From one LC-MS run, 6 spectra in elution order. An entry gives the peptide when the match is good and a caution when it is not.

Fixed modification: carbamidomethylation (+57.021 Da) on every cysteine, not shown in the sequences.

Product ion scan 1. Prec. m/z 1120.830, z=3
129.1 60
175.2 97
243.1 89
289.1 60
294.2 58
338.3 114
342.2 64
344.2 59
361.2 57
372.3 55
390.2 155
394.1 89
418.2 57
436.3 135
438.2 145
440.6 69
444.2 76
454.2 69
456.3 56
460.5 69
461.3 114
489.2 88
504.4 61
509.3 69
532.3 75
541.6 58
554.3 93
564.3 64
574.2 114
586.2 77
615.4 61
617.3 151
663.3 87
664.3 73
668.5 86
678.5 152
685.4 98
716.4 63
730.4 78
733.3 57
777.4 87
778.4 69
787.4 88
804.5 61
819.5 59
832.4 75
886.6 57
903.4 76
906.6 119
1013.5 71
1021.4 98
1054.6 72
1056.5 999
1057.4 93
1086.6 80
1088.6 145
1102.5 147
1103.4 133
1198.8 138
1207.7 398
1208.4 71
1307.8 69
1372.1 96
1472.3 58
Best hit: KCEAEEAEPPAATQPQTSETQTSHLPESER plus a sodium ion in place of a proton (+21.982 Da), site not determined (prob. 40%)
Neutral mass: 3359.468 Da
Labelled peaks: y1 at 175.2 | b2 at 289.1 | a3 at 390.2 | b3 at 418.2 | a4 at 461.3 | b4 at 489.2 | y5 at 617.3 | y22-18^2 at 1198.8 | y22^2 at 1207.7 | y25^2 at 1372.1 | y27^2 at 1472.3

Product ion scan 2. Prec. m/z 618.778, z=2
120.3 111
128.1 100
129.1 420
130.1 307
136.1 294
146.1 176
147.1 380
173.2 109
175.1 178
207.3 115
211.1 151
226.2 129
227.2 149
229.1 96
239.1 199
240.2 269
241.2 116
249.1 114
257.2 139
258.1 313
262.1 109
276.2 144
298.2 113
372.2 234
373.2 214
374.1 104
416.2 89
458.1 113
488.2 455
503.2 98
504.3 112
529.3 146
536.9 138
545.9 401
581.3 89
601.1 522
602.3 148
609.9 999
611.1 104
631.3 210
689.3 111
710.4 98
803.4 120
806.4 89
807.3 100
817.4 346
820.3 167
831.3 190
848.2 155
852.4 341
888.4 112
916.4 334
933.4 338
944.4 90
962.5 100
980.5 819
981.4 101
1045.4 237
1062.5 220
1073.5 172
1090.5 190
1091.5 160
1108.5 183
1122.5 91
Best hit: QQYGEGYIEK + a sodium ion in place of a proton (+21.982 Da) (site open) (prob. 90%)
Organism: Homo sapiens
Neutral mass: 1235.541 Da
Labelled peaks: y1-18 at 129.1 | immonium Y at 136.1 | y1 at 147.1 | a2 at 229.1 | b2-18 at 239.1 | b2-17 at 240.2 | b2 at 257.2 | y2-18 at 258.1 | y2 at 276.2 | precursor-18^2 at 609.9 | y7 at 817.4 | a7 at 820.3 | b7-17 at 831.3 | b7 at 848.2 | b8-17 at 944.4 | y8 at 980.5 | y8 iso1 at 981.4 | b9-17 at 1073.5 | b9 at 1090.5 | y9 at 1108.5

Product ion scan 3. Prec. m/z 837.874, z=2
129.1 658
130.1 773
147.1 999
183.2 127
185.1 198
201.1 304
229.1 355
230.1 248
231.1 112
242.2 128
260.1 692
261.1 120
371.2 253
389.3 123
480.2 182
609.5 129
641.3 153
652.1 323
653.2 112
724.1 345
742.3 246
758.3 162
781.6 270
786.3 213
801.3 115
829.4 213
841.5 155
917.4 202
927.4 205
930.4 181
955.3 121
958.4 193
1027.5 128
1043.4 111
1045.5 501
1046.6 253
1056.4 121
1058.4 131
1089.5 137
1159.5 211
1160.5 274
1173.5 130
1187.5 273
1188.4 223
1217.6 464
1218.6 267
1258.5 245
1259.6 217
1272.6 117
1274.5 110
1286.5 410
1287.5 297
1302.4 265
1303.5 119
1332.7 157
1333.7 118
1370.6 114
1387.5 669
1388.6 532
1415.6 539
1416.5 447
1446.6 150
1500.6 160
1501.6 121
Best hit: IDNDGDGFVTTEELK with a sodium ion in place of a proton (+21.982 Da); the site is not settled (prob. 90%)
Organism: Homo sapiens
Neutral mass: 1673.733 Da
Labelled peaks: y1-18 at 129.1 | y1-17 at 130.1 | y1 at 147.1 | a2 at 201.1 | b2 at 229.1 | y2-18 at 242.2 | y2 at 260.1 | y3-18 at 371.2 | y3 at 389.3 | y11^2 at 609.5 | b6 at 652.1 | b6 iso1 at 653.2 | y13^2 at 724.1 | y14^2 at 781.6 | a9 at 927.4 | b9 at 955.3 | b10 at 1056.4 | y10 at 1160.5 | y11 at 1217.6 | y11 iso1 at 1218.6 | a12 at 1258.5 | b12 at 1286.5 | b12 iso1 at 1287.5 | y12 at 1332.7 | y12 iso1 at 1333.7 | b13 at 1415.6 | b13 iso1 at 1416.5 | y13 at 1446.6

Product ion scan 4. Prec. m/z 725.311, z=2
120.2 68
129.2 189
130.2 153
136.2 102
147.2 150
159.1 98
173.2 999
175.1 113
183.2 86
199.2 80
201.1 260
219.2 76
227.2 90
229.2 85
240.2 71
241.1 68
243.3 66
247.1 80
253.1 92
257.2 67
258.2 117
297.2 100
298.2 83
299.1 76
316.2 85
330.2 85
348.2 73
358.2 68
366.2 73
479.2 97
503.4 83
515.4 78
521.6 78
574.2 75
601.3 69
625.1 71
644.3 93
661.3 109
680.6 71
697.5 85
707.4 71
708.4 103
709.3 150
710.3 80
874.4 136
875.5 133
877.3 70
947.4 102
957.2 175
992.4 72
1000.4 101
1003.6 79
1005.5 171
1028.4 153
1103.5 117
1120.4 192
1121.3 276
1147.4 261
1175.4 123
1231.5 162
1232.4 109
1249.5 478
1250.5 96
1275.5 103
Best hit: SIEDMTEEAFQK with a sodium ion in place of a proton (+21.982 Da); the site is not settled (prob. 90%)
Organism: Homo sapiens
Neutral mass: 1448.607 Da
Labelled peaks: immonium F at 120.2 | y1-18 at 129.2 | y1 at 147.2 | a2 at 173.2 | b2-18 at 183.2 | b2 at 201.1 | y2-18 at 257.2 | y2-17 at 258.2 | b3 at 330.2 | y8^2 at 503.4 | y5 at 644.3 | y7 at 874.4 | b8 at 957.2 | a9 at 1000.4 | y8 at 1005.5 | b9 at 1028.4 | y9-17 at 1103.5 | y9 at 1120.4 | a10 at 1147.4 | b10 at 1175.4 | y10-18 at 1231.5 | y10 at 1249.5 | y10 iso1 at 1250.5 | a11 at 1275.5

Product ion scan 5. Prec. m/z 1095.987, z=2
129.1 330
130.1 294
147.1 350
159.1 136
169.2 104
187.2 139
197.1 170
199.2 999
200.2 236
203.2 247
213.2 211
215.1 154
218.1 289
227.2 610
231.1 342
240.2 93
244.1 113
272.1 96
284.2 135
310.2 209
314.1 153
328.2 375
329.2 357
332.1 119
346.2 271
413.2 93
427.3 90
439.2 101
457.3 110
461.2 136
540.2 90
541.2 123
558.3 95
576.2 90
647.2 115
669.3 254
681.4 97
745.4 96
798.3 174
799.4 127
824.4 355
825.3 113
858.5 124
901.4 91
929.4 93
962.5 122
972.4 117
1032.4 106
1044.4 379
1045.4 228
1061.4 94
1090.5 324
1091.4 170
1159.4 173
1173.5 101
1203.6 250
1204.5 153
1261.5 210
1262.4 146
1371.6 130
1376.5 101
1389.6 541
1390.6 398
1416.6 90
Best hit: LLTETEDWLYEEGEDQAK and a sodium ion in place of a proton (+21.982 Da), position not fixed by the fragments (prob. 90%)
Organism: Homo sapiens
Neutral mass: 2189.959 Da
Labelled peaks: y1-18 at 129.1 | y1 at 147.1 | immonium W at 159.1 | a2 at 199.2 | y2 at 218.1 | b2 at 227.2 | b3-18 at 310.2 | b3 at 328.2 | y3 at 346.2 | b4-18 at 439.2 | b4 at 457.3 | y4 at 461.2 | b5-18 at 540.2 | b5 at 558.3 | y6 at 669.3 | y7 at 798.3 | y9 at 1090.5 | y9 iso1 at 1091.4 | y10 at 1203.6 | y10 iso1 at 1204.5 | y11-18 at 1371.6 | y11 at 1389.6 | y11 iso1 at 1390.6

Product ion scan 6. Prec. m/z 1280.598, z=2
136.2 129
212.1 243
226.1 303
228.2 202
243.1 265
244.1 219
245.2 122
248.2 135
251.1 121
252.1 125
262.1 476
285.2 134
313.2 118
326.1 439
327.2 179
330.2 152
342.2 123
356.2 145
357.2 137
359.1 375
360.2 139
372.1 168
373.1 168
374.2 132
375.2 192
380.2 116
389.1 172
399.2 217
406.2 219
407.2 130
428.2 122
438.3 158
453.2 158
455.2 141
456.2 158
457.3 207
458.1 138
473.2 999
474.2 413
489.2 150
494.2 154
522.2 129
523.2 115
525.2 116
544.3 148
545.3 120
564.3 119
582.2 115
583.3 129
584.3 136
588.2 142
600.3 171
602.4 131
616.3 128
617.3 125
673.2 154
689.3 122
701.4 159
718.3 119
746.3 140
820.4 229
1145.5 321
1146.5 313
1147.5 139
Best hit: FNLNQYLPN[Deamidated]FYPLDMSEPQTK (prob. 85%)
Modifications: deamidation on N9
Theoretical neutral mass: 2559.1992 Da
Intensity explained: 35%
Organism: Homo sapiens
Neutral mass: 2559.181 Da
Labelled peaks: immonium Y at 136.2 | y2 at 248.2 | b2 at 262.1 | y3-17 at 359.1 | b3 at 375.2 | y4-17 at 456.2 | y4 at 473.2 | y4 iso1 at 474.2 | b4 at 489.2 | y5-18 at 584.3 | b5-17 at 600.3 | y5 at 602.4 | b5 at 617.3 | y6 at 689.3 | y7 at 820.4 | y10 at 1145.5

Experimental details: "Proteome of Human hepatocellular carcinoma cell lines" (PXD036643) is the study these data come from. Origin (species): Homo sapiens. For digestion, trypsin was used. Mass spectrometer Q Exactive HF, fragmentation HCD. Fragment m/z values are accurate only to about 0.5.